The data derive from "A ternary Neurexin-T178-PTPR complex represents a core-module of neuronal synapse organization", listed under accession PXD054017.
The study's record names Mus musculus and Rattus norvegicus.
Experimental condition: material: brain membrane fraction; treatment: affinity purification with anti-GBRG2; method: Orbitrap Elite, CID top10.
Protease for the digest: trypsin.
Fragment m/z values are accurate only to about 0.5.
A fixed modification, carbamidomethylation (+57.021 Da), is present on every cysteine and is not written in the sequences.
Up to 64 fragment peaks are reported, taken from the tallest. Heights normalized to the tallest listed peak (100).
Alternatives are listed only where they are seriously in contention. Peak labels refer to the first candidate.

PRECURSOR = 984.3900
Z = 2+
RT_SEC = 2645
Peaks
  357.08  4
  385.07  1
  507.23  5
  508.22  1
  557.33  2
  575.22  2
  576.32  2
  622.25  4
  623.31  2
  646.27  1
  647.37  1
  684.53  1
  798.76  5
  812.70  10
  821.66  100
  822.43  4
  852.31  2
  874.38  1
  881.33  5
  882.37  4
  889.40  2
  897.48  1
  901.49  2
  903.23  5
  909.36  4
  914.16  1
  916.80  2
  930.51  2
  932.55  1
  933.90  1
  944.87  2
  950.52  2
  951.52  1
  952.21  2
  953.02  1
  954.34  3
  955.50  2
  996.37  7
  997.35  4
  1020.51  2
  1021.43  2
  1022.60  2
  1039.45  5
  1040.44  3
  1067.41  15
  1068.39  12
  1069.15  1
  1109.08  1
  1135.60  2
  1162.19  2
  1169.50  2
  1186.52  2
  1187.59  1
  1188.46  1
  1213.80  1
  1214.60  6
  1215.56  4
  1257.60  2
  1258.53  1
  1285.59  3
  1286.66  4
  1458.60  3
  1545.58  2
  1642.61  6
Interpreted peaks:
- y4+, 507.23
- y5+, 622.25
- y7+, 852.31
- y8+, 909.36
- y9+, 996.37
- y10+, 1067.41
- y11+, 1214.60
- y12+, 1285.59
- y16++, 821.66
- b9-H2O+, 954.34
- y16-H2O++ or y16-NH3++, 812.70
- y4+ iso1, 508.22
- y5+ iso1, 623.31
- b9-H2O+ iso1, 955.50
- y9+ iso1, 997.35
- y10+ iso1, 1068.39
- y11+ iso1, 1215.56
Best hit: YYPSGDAFASGS[Formyl]DDATCR
Confidence in the match: tentative, 50%
Runners-up: YYPSGDAFAS[Formyl]GSDDATCR [speculative, 35%]; anything else [speculative, 15%]
Measured neutral mass: 1966.765 Da